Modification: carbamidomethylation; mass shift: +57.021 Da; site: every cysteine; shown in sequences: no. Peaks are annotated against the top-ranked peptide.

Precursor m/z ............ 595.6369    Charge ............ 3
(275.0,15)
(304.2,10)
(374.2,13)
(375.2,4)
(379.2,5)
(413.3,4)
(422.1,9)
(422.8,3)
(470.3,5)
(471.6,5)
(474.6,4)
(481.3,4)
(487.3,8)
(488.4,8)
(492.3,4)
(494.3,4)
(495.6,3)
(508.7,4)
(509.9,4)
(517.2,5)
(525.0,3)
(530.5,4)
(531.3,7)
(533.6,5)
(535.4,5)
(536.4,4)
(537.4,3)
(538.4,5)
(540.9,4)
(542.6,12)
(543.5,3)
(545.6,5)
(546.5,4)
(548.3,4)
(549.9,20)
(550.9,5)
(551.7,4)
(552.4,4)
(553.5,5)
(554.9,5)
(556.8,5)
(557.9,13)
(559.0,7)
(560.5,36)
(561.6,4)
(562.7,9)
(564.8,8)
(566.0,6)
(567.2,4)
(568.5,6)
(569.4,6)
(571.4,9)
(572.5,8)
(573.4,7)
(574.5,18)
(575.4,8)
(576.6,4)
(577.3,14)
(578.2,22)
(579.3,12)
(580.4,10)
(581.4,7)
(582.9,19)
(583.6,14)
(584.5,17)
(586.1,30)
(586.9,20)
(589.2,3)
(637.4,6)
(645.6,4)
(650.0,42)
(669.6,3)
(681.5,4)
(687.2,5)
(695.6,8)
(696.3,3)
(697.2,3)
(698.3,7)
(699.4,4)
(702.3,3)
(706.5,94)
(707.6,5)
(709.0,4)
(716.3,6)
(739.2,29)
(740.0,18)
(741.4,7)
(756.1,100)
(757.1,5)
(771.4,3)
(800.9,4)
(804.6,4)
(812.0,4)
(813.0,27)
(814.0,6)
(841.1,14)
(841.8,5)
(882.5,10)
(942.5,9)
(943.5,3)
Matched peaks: 304.2 y2 +ER, 716.3 y6, 942.5 y8 +PE, 549.9 y9++ +R, 650.0 y11++ +LS, 706.5 y12++ +L, 756.1 y13++ +V, 557.9 y14+++ +C, 275.0 b2 +NC, 374.2 b3 +V, 487.3 b4 +L, 422.1 b7++ +LSR, 584.5 y10-H2O++, 582.9 b10-H2O++, 375.2 b3 M+1, 943.5 y8 M+1
Plausible peptides: {"NCVLLSRPEISPDER": 0.99}
Chemical formula: C74H125N23O26S
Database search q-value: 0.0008
Measured neutral mass: 1783.889 Da

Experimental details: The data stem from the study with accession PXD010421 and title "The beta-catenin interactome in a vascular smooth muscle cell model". Sample organism: Rattus norvegicus. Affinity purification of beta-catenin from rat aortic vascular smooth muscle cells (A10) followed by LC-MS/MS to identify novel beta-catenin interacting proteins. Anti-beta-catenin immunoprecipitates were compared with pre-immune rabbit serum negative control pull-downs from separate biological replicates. Recorded for this sample: strain: A10 (ATCC CRL-1476); material: aortic vascular smooth muscle cells; medium: high glucose DMEM with 10% fetal bovine serum; treatment: rabbit serum control pull-down; extract: immunoprecipitate eluate. The protease here was trypsin. Precursors were fragmented using CID; instrument: LTQ Orbitrap Elite. The fragment scans are low resolution (about ±0.5 m/z).